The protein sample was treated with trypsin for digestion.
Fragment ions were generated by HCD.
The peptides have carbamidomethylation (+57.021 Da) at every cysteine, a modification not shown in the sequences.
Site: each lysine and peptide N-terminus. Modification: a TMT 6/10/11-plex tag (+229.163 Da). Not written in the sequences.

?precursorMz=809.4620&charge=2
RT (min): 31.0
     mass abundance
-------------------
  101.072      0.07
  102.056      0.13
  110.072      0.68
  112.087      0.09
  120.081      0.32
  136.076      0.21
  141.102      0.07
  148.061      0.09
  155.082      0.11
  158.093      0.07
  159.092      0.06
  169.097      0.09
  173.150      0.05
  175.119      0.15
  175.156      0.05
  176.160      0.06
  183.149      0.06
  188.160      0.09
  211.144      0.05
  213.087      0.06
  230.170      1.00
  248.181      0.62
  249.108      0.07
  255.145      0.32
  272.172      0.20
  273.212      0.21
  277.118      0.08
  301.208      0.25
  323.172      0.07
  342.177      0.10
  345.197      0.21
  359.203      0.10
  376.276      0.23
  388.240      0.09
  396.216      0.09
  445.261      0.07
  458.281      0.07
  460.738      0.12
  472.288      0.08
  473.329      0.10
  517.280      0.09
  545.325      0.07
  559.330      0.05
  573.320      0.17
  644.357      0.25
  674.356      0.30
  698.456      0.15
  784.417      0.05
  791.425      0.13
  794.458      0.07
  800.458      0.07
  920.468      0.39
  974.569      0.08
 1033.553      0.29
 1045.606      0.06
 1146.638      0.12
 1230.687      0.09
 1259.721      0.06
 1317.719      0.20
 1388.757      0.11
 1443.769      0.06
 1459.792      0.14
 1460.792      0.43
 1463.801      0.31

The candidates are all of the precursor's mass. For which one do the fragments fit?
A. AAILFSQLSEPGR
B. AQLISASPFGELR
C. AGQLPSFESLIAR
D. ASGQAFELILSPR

Answer: D
Matching the b and y ions to the spectrum gives 3 for A, 3 for B, 3 for C and 19 for D.

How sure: 99%
Explained peaks:
| m/z | ion |
|---|---|
| 230.170 | whole tag |
| 920.468 | b7 |
| 120.081 | immonium F |
| 255.145 | y2-NH3 |
| 1033.553 | b8 |
| 301.208 | b1 |
| 644.357 | b5 |
| 273.212 | a1 |
| 1317.719 | y12 |
| 272.172 | y2 |
| 573.320 | b4 |
| 175.119 | y1 |
| 698.456 | y6 |
| 791.425 | b6 |
| 102.056 | immonium E |
| 1146.638 | b9 |
| 342.177 | y3-NH3 |
| 359.203 | y3 |
| 388.240 | b2 |
| 1230.687 | y11 |
| 112.087 | immonium R-NH3 |
| 472.288 | y4 |
| 974.569 | y8 |
| 800.458 | prec-H2O++ |
| 101.072 | immonium Q |
| 545.325 | a4 |
| 445.261 | b3 |
| 158.093 | y1-NH3 |
| 1259.721 | b10 |
| 1045.606 | y9 |